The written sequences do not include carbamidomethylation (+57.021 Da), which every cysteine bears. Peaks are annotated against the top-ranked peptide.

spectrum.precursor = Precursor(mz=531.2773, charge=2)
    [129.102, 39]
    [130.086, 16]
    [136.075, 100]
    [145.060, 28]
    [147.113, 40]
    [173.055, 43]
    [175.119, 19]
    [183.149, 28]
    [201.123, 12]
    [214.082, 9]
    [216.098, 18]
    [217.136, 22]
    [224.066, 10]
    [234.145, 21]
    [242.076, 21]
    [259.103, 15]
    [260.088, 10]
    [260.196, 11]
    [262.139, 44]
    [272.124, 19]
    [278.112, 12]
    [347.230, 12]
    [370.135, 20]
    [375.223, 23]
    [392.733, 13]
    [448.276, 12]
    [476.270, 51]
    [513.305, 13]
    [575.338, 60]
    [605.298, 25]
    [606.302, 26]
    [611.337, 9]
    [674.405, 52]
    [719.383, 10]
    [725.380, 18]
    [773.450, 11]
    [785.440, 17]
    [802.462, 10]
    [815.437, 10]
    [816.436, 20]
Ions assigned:
147.11 y1
262.14 y2
375.22 y3
476.27 y4
575.34 y5
674.41 y6
802.46 y7
173.06 b2
260.09 b3
129.10 y1-H2O
130.09 y1-NH3
785.44 y7-NH3
392.73 y7-H2O++
242.08 b3-H2O
370.14 b4-H2O
145.06 a2
201.12 internal VT
216.10 internal SQ
Ranking:
1) DGSQVVTLDK [confident, 99%]
Error: -0.0 ppm; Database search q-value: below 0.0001; Residues the ladder does not order: D1-G2

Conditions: Protease used: trypsin. Fragmentation was carried out by HCD, with Q Exactive as the instrument.